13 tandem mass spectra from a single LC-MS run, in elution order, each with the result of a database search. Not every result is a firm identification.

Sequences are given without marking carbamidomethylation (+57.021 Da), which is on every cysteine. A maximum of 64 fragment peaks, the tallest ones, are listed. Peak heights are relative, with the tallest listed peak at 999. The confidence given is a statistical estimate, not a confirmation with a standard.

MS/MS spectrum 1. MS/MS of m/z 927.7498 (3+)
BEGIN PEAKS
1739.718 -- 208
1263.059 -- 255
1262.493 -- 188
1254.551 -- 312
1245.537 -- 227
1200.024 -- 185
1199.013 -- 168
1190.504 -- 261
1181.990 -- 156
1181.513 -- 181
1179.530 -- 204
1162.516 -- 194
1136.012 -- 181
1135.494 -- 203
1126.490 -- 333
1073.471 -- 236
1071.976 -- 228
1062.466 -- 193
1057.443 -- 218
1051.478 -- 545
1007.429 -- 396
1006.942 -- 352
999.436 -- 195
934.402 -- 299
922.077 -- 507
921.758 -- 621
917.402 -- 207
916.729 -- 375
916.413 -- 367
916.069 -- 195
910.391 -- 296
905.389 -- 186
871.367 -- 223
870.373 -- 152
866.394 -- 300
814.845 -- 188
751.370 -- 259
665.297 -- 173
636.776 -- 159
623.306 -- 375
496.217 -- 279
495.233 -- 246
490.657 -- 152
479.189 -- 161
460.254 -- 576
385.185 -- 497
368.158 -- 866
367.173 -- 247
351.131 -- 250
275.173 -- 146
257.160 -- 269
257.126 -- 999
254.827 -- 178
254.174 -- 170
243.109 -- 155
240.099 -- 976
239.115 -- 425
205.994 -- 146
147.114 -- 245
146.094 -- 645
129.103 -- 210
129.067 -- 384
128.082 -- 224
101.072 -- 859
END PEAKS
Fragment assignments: none
Possible identities: no confident match

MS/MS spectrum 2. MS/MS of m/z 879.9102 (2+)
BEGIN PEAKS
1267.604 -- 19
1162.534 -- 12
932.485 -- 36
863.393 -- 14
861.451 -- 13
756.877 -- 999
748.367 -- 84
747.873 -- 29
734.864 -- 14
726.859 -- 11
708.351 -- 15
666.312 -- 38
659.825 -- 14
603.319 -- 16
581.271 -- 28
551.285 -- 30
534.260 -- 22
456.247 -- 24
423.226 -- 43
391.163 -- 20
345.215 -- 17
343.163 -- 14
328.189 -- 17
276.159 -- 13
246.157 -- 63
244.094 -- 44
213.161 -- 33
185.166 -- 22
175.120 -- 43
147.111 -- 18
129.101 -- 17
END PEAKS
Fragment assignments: y1 +R = 175.120, y2 +A = 246.157, y9 = 932.485, y11 +DD = 1162.534, y12 2+ +R = 659.825, y13 2+ +P = 708.351, y14 2+ +P = 756.877, y14-H2O 2+ = 747.873, y14-NH3 2+ = 748.367, int(NE) = 244.094, int(VNE) = 343.163, int(PPRDD) = 581.271
Possible identities:
- MDPPRDDTAATVNEAR	0.90

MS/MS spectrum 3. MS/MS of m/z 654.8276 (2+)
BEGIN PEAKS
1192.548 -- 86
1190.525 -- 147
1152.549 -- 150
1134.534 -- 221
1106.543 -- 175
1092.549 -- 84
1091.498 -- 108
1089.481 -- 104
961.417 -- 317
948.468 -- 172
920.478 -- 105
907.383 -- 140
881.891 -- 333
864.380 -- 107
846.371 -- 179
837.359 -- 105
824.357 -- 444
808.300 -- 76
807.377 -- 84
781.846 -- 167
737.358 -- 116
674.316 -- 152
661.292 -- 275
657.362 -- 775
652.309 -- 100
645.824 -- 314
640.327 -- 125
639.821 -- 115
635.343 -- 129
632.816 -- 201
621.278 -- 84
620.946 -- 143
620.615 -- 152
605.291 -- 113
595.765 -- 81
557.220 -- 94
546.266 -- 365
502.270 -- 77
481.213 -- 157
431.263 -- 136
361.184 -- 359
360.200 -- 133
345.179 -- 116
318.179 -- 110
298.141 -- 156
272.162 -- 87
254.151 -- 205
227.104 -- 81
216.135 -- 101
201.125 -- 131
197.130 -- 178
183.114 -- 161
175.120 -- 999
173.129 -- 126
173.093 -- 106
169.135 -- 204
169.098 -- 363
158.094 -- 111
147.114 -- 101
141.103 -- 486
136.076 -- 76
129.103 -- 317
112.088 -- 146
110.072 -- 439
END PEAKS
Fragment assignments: y1 +R = 175.120, y3 +GE = 361.184, y6 +SPE = 674.316, y11 2+ = 605.291, b2 +VT = 201.125, b3 +A = 272.162, b6 +IVE[+21.9819] = 635.343, b9 +SPE = 948.468, b11 +GE = 1134.534, y1-NH3 = 158.094, y8-NH3 = 907.383, y10-NH3 = 1091.498, y11-NH3 = 1192.548, b2-H2O = 183.114, b3-H2O = 254.151, a2 = 173.129, a9 = 920.478, a11 = 1106.543, precursor-H2O 2+ = 645.824, immonium R-NH3 = 112.088
Possible identities:
- VTAIVESPEGER plus a sodium ion in place of a proton (+21.982 Da), site not determined	0.90

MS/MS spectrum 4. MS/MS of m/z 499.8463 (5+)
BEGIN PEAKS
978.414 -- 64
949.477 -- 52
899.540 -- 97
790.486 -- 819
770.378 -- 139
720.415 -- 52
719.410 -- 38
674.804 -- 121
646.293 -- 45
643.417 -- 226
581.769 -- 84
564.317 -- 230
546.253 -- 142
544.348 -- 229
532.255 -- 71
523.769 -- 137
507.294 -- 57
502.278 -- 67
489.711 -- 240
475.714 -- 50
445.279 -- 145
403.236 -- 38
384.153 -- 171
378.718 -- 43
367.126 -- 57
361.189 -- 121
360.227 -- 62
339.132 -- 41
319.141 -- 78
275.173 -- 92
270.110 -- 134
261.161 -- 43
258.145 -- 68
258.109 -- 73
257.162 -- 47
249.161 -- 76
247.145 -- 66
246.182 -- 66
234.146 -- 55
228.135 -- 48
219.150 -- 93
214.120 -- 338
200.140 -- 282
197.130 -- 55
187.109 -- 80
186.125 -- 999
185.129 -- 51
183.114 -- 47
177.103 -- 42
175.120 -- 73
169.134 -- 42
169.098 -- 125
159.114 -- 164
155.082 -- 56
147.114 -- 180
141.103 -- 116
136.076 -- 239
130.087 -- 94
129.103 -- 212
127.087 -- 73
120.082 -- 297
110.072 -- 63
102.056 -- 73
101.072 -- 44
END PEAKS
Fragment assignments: y1 +K = 147.114, y2 +V = 246.182, y3 +N = 360.227, y4 +F = 507.294, y5 +G = 564.317, y9 = 949.477, y10 2+ +P = 523.769, b2 +SV = 187.109, b8 = 978.414, b8 2+ = 489.711, b9 2+ +L = 546.253, b10 2+ +A = 581.769, b11 2+ +E = 646.293, b12 2+ +G = 674.804, y1-H2O = 129.103, y1-NH3 = 130.087, b2-H2O = 169.098, a2 = 159.114, int(AEG) = 258.109, int(PGD) = 270.110, int(GFN) = 319.141, int(FNV) = 361.189, int(PGDN) = 384.153, immonium Q = 101.072, immonium E = 102.056, immonium H = 110.072, immonium F = 120.082
Possible identities:
- SVEMHHEQLAEGVPGDNVGFNVK via the M+2 peak	0.99

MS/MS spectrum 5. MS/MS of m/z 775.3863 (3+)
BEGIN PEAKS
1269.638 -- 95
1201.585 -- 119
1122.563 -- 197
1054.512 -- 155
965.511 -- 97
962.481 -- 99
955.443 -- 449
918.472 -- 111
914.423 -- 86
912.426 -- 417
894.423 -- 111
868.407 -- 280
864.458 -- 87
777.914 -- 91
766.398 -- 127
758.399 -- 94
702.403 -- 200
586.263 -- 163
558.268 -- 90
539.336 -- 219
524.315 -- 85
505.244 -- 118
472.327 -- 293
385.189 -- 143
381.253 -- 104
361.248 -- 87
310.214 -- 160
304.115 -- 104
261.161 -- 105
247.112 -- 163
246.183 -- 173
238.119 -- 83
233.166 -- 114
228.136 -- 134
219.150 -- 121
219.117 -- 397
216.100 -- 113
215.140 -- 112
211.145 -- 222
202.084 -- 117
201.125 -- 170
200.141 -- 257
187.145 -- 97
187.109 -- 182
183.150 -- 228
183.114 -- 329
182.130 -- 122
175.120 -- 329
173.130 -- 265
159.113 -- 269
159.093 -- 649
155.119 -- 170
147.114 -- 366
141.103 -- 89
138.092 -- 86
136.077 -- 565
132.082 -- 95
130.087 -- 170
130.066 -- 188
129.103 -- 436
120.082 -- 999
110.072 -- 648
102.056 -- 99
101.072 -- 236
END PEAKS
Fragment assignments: y1 +K = 147.114, y3 +TI = 361.248, y4 +Y = 524.315, y8 = 868.407, y9 +S = 955.443, y10 +V = 1054.512, y11 +F = 1201.585, b2 +SV = 187.109, b5 +DFH = 586.263, b8 +PTQ = 912.426, b9 2+ +P = 505.244, b10 +L = 1122.563, b11 +F = 1269.638, y1-H2O = 129.103, y1-NH3 = 130.087, b8-H2O = 894.423, a2 = 159.113, a5 = 558.268, int(PL-CO) = 183.150, int(TI-CO) = 187.145, int(SGG) = 202.084, int(PL) = 211.145, int(TI) = 215.140, int(LF-CO) = 233.166, int(LF) = 261.161, immonium Q = 101.072, immonium H = 110.072, immonium F = 120.082, immonium Y = 136.077
Possible identities:
- SVDFHPTQPLFVSGGDDYTIK via the M+1 peak	0.99

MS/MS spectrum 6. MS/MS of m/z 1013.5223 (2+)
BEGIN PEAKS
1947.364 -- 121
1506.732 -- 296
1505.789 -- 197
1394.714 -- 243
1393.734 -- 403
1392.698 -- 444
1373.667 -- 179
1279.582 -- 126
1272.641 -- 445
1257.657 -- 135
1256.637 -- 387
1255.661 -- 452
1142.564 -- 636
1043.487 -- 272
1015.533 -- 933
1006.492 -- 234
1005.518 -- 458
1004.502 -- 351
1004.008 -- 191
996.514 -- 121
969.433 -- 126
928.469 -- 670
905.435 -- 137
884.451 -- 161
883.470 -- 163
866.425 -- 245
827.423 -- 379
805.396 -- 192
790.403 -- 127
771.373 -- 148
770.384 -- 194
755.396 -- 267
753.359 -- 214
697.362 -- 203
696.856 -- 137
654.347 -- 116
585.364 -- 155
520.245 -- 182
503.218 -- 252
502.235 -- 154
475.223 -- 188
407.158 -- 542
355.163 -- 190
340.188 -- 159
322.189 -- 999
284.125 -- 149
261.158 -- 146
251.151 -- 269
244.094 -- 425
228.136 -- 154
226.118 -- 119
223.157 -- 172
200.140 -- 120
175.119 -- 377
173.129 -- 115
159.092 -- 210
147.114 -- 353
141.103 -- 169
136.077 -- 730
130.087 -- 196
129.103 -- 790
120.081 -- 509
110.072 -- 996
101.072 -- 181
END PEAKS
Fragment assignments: y1 +R = 175.119, y2 +F = 322.189, y7 = 827.423, y8 +T = 928.469, y9 +D = 1043.487, y10 +V = 1142.564, y11 +L = 1255.661, y12 +H = 1392.698, y12 2+ = 696.856, y13 +L = 1505.789, b2 +QD = 244.094, b3 +Y = 407.158, b4 +L = 520.245, b6 +LH = 770.384, b7 +L = 883.470, b4-H2O = 502.235, b4-NH3 = 503.218, b6-NH3 = 753.359, a1 = 101.072, precursor-H2O 2+ = 1004.008, precursor-NH3 2+ = 1004.502, int(LH-CO) = 223.157, int(LH) = 251.151, immonium H = 110.072, immonium F = 120.081, immonium Y = 136.077, y12 2+ isotope = 697.362
Possible identities:
- QDYLLHLVDTPGHVDFR via the M+1 peak	0.99

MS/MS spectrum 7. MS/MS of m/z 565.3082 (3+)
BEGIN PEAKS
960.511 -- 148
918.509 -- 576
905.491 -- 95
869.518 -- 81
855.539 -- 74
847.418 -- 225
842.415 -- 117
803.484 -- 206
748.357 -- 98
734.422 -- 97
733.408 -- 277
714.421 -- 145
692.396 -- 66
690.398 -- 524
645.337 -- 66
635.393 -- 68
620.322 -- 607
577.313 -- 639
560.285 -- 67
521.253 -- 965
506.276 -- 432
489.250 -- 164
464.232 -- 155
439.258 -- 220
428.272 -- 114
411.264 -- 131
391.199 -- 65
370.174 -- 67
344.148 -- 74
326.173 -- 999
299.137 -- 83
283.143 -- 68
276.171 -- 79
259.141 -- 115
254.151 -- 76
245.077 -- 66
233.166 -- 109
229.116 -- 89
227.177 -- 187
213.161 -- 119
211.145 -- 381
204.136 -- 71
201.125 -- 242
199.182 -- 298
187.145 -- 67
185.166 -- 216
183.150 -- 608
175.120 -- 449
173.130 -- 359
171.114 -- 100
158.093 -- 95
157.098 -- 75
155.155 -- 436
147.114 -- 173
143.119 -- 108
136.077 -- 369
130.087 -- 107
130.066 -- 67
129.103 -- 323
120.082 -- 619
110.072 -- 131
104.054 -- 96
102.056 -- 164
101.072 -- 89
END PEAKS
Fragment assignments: y1 +R = 175.120, y4 +GMT = 464.232, y5 +G = 521.253, y6 +V = 620.322, y7 +L = 733.408, b2 +FK = 276.171, b3 +D = 391.199, b6 +IDE = 748.357, b7 +V = 847.418, b8 +L = 960.511, y1-NH3 = 158.093, int(DID) = 344.148, immonium E = 102.056, immonium M = 104.054, immonium F = 120.082
Possible identities:
- FKDIDEVLLVGGMTR via the M+1 peak	0.99

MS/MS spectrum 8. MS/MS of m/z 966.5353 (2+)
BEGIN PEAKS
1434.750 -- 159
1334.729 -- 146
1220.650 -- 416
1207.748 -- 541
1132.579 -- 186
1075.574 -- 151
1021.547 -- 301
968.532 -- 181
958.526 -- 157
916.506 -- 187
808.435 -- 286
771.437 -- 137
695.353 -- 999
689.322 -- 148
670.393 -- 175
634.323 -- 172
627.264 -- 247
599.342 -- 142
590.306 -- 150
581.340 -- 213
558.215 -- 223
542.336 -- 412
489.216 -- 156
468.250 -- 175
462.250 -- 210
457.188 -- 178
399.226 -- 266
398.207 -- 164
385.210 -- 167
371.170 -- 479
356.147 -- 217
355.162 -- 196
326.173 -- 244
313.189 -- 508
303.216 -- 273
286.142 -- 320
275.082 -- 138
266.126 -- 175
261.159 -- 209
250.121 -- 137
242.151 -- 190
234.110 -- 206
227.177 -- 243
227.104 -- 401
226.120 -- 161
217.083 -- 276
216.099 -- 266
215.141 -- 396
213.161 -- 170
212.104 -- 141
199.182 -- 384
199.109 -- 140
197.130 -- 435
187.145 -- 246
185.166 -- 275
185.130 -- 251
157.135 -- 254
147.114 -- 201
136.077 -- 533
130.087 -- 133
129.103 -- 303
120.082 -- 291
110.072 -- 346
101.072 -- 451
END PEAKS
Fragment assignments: y2 +QS = 234.110, y3 +H = 371.170, y6 +PNI = 695.353, y7 +L = 808.435, y10 +GGV = 1021.547, y12 +AQ = 1220.650, b2 +LL = 227.177, b4 +GD = 399.226, b6 +VT = 599.342, b10 = 968.532, y2-H2O = 216.099, y2-NH3 = 217.083, y11-NH3 = 1132.579, b6-H2O = 581.340, a2 = 199.182, int(LGD) = 286.142, int(IAQ) = 313.189, int(LGDV) = 385.210, int(PNIH) = 462.250, int(PNIHQ) = 590.306, immonium Q = 101.072, immonium H = 110.072
Possible identities:
- LLGDVTIAQGGVLPNIHQS	0.99

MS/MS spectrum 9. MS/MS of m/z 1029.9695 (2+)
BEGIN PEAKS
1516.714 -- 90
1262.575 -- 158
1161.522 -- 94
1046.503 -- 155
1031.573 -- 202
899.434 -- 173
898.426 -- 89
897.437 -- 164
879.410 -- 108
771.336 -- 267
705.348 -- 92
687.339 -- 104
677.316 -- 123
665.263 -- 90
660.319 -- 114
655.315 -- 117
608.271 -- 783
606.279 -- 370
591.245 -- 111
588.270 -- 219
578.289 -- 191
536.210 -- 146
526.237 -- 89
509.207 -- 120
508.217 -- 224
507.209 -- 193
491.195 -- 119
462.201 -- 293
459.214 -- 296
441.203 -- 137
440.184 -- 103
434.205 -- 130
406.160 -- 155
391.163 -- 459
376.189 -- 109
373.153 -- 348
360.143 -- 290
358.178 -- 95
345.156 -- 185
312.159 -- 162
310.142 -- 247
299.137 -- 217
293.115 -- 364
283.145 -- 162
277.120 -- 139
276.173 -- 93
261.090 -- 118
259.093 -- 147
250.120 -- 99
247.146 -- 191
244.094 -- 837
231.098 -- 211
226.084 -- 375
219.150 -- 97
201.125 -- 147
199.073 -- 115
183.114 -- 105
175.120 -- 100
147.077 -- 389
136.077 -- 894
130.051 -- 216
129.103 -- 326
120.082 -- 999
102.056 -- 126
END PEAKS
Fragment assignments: y1 +Q = 147.077, y2 +Y = 310.142, y5 +PSN = 608.271, y6 +Y = 771.336, y7 +K = 899.434, y8 +F = 1046.503, y9 +D = 1161.522, y10 +T = 1262.575, b2 +EN = 244.094, b3 +F = 391.163, y1-NH3 = 130.051, y2-NH3 = 293.115, y5-NH3 = 591.245, b2-H2O = 226.084, b3-H2O = 373.153, b5-H2O = 665.263, a1 = 102.056, int(FK) = 276.173, int(PSN) = 299.137, int(FYE) = 440.184, int(ELTD) = 459.214, int(YPSN) = 462.201, immonium F = 120.082, immonium Y = 136.077
Possible identities:
- ENFYELTDFKYPSNYQ via the M+1 peak	0.99

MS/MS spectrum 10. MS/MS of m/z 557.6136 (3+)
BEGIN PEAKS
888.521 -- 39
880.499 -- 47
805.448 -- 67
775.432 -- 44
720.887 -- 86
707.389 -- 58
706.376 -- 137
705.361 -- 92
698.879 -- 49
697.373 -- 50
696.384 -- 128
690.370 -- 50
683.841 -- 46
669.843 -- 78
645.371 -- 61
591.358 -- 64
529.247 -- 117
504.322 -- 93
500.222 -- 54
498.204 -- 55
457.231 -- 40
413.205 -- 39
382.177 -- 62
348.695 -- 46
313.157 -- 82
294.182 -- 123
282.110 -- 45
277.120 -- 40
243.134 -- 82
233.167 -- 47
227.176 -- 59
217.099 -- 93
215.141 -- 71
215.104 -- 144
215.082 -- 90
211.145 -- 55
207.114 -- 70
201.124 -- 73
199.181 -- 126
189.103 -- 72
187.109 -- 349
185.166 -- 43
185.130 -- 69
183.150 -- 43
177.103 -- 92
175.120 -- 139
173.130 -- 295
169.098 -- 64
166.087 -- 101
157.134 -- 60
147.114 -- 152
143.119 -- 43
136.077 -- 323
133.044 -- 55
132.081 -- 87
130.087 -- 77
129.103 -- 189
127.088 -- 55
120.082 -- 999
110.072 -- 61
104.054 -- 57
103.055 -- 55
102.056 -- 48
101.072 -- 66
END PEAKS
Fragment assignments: y1 +K = 147.114, y2 +F = 294.182, y4 +PL = 504.322, y5 +S = 591.358, y6 +D = 706.376, y7 +V = 805.448, b2 +DV = 215.104, b4 +IE = 457.231, y1-H2O = 129.103, y1-NH3 = 130.087, a2 = 187.109, int(DSPL) = 413.205, immonium E = 102.056, immonium F = 120.082, immonium C(cam) = 133.044
Possible identities:
- DVIECTFVDSPLFK via the M+1 peak	0.99

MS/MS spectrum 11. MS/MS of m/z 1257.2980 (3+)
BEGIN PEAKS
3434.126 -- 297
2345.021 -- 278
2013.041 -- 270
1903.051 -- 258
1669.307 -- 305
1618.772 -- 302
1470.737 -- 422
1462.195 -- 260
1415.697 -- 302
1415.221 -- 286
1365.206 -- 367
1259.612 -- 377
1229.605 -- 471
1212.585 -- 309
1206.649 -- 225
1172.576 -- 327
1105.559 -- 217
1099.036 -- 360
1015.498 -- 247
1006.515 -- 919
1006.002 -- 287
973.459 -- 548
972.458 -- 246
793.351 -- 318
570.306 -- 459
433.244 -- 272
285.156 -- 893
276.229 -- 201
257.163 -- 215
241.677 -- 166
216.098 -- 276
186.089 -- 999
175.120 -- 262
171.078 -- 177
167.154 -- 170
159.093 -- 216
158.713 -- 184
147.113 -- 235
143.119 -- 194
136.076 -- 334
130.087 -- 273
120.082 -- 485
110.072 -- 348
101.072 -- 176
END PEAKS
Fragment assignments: y1 +K = 147.113, y4 +QGT = 433.244, y5 +H = 570.306, y18 2+ = 1006.002, y20 2+ +GE = 1099.036, y21 2+ +F = 1172.576, y26 2+ = 1415.221, b2 +AN = 186.089, b3 +V = 285.156, y1-NH3 = 130.087, y27-NH3 2+ = 1470.737, b7-NH3 = 793.351, b23-H2O 2+ = 1229.605, a3 = 257.163, int(TN) = 216.098, immonium Q = 101.072, immonium H = 110.072, immonium F = 120.082, immonium Y = 136.076
Possible identities:
- ANVFTNYQTGTILFGEPATNAQHSFFQLVHQGTK via the M+3 peak	0.50
- ANVFTN[+0.9840]YQTGTILFGEPATNAQHSFFQLVHQGTK via the M+2 peak	0.15
- ANVFTNYQTGTILFGEPATN[+0.9840]AQHSFFQLVHQGTK via the M+2 peak	0.10
- ANVFTNYQ[+0.9840]TGTILFGEPATNAQHSFFQLVHQGTK via the M+2 peak	0.05
Either deamidation, or the instrument picked a heavier isotope.

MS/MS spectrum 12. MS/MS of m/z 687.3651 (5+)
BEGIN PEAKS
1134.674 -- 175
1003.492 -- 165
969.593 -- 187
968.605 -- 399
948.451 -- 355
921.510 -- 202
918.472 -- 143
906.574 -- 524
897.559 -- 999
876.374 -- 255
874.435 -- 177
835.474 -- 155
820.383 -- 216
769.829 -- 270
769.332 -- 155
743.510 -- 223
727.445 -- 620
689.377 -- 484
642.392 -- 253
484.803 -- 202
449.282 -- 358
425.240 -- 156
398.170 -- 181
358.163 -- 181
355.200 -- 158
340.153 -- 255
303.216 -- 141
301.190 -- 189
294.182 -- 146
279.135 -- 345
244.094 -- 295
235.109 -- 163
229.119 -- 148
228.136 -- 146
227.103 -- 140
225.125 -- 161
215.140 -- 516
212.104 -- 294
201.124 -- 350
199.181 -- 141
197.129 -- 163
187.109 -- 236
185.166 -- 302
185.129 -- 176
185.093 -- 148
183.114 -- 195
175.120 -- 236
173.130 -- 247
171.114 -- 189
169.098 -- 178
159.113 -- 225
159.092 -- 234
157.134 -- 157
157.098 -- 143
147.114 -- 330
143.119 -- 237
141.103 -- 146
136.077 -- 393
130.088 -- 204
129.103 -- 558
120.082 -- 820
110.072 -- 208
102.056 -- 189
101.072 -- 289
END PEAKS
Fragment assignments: y1 +R = 175.120, y8 = 897.559, y8 2+ = 449.282, y9 +A = 968.605, y9 2+ = 484.803, y12 2+ +TTL = 642.392, y14 2+ +GL = 727.445, b2 +NP = 212.104, b4 +AD = 398.170, b13 2+ = 769.332, b15 2+ +VD = 876.374, immonium E = 102.056, immonium F = 120.082, immonium Y = 136.077, b13 2+ isotope = 769.829
Possible identities:
- NPADYDKINFDDEVDLIGLTTLAPGKDVILR via the M+2 peak	0.90

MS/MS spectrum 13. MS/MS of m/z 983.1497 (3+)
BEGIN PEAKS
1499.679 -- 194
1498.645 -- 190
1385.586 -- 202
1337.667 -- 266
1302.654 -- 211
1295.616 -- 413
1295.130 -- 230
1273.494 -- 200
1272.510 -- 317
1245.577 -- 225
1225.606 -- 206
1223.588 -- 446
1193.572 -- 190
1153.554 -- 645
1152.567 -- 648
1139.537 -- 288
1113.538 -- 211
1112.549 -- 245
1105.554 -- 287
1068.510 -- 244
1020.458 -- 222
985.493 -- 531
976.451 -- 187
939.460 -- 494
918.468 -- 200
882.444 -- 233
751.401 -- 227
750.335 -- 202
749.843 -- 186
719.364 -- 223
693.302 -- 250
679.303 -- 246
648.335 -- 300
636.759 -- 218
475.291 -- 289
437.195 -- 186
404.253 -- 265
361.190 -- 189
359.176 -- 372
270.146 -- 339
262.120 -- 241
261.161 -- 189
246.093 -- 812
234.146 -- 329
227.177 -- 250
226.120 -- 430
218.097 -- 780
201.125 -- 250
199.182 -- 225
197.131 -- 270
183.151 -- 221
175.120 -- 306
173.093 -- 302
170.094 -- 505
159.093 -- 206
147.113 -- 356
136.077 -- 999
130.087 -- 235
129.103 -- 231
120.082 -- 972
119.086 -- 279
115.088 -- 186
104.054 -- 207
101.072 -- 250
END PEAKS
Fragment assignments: y1 +K = 147.113, y2 +S = 234.146, y4 +GI = 404.253, y5 +A = 475.291, y7 +FE = 751.401, y12 = 1152.567, y13 +A = 1223.588, y26 2+ = 1295.130, b2 +NM = 246.093, b3 +I = 359.176, b12 = 1272.510, b13 +I = 1385.586, y1-H2O = 129.103, y1-NH3 = 130.087, y22-NH3 2+ = 1113.538, a2 = 218.097, immonium Q = 101.072, immonium M = 104.054, immonium F = 120.082
Possible identities:
- NMITGTSQADCAILIIAGGTGEFEAGISK with a sodium ion in place of a proton (+21.982 Da) (unlocalised)	0.40

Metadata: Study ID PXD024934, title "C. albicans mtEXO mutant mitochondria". The sample analysed here came from Candida albicans. Conditions of this sample: material: isolated mitochondria; extract: FASP trypsin digest. Enzyme: trypsin. The instrument in this experiment was LTQ Orbitrap Elite; ions were fragmented by HCD.